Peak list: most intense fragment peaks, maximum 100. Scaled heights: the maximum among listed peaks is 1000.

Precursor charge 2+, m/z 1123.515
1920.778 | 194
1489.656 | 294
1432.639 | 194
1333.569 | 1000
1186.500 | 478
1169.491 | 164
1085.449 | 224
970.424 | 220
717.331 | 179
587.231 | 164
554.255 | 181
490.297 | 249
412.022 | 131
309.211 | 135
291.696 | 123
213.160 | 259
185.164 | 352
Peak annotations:
y4	554.255
y8	970.424
y9 +D	1085.449
y10 +T	1186.500
y11 +F	1333.569
y12 +V	1432.639
y13 +G	1489.656
y17	1920.778
b2 +LV	213.160
a2	185.164
Call: LVLSDNDGVFTDN(-nh3)GVYYSER
ID confidence: 0.70
Precursor neutral mass: 2245.015 Da

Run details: Sample source (organism): Chlorobaculum tepidum TLS. Experimental condition: material: whole cell lysate; time: 20 hours post incubation. Digested with trypsin. Fragmented by HCD.